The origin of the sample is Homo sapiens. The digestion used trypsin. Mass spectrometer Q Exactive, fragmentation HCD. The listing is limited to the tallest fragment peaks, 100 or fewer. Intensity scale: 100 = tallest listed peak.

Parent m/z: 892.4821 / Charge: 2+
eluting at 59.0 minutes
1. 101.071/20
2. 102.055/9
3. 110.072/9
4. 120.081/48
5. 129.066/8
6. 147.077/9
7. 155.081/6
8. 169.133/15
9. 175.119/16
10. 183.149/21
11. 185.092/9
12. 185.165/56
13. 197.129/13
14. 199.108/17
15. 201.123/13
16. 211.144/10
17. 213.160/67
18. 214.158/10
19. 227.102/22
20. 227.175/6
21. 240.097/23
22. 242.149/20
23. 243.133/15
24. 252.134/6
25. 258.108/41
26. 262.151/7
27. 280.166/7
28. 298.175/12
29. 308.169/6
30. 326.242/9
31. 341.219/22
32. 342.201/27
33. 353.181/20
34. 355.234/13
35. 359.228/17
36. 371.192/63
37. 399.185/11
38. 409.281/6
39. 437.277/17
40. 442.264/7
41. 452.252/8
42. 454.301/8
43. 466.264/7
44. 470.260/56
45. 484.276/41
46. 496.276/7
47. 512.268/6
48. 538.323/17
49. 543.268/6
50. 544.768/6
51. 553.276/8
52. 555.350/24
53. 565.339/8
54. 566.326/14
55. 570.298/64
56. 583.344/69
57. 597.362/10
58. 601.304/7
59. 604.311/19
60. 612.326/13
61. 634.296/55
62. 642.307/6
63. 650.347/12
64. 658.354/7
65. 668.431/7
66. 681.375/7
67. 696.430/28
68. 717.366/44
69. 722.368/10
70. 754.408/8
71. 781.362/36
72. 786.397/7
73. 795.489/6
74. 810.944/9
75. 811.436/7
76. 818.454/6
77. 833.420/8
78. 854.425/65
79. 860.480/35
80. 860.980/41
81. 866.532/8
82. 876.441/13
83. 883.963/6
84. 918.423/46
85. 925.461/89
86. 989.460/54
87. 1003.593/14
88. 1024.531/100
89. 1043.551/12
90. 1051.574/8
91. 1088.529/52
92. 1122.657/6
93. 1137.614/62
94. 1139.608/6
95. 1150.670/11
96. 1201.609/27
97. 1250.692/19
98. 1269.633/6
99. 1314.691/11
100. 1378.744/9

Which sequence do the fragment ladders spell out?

The precursor appears at m/z 892.4821 with charge 2+; its neutral mass is 1782.950 Da.

From a start of water plus a proton (19.018), the y ions read from the C-terminal end:
y1 175.119: +156.101 = R
y2 262.151: +87.032 = S
y ion 634.296: +372.145 = tentatively W + W
y ion 781.362: +147.066 = F
y ion 918.423: +137.061 = H
y ion 989.460: +71.037 = A
y ion 1088.529: +99.069 = V
y ion 1201.609: +113.080 = L/I
y ion 1314.691: +113.082 = L/I
What remains between the final y ion and the whole peptide (MH+)? 469.27 = an unassigned stretch

b series from the N-terminal end, starting value H+ (1.007):
b2 213.160: +212.153 = perhaps L/I + V (order unknown)
b3 342.201: +129.041 = E
b4 470.260: +128.059 = Q
b5 583.344: +113.084 = L/I
b6 696.430: +113.086 = L/I
b7 795.489: +99.059 = V
b8 866.532: +71.043 = A
b9 1003.593: +137.061 = H
b10 1150.670: +147.077 = F

These singly charged ions give only part of the sequence: {212.153}EQLLVAHF{372.145}SR. Each L may be isoleucine.

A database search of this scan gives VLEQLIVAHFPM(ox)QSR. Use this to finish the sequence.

212.153 Da is VL, whose residues add up to 212.152.
372.145 Da is PM(ox)Q, whose residues add up to 372.147.
The peptide's calculated mass is 1782.945 Da.

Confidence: 0.99
Peaks accounted for: {"175.119": "y1", "262.151": "y2", "634.296": "y5", "781.362": "y6", "918.423": "y7", "989.460": "y8", "1088.529": "y9", "544.768": "y9^2", "1201.609": "y10", "601.304": "y10^2", "1314.691": "y11", "786.397": "y13^2", "213.160": "b2", "342.201": "b3", "470.260": "b4", "583.344": "b5", "696.430": "b6", "795.489": "b7", "866.532": "b8", "1003.593": "b9", "1150.670": "b10", "570.298": "y5-64", "717.366": "y6-64", "854.425": "y7-64", "925.461": "y8-64", "1024.531": "y9-64", "1137.614": "y10-64", "1250.692": "y11-64", "452.252": "b4-18", "565.339": "b5-18", "185.165": "a2", "442.264": "a4", "555.350": "a5", "668.431": "a6", "860.480": "p-64^2", "883.963": "p-17^2", "308.169": "int(VAH)", "326.242": "int(LIV)", "353.181": "int(LEQ-18)", "355.234": "int(QLI)", "371.192": "int(LEQ)", "454.301": "int(QLIV)", "484.276": "int(LEQL)", "101.071": "imm. Q", "102.055": "imm. E", "110.072": "imm. H", "120.081": "imm. F", "860.980": "p-64^2 isotope"}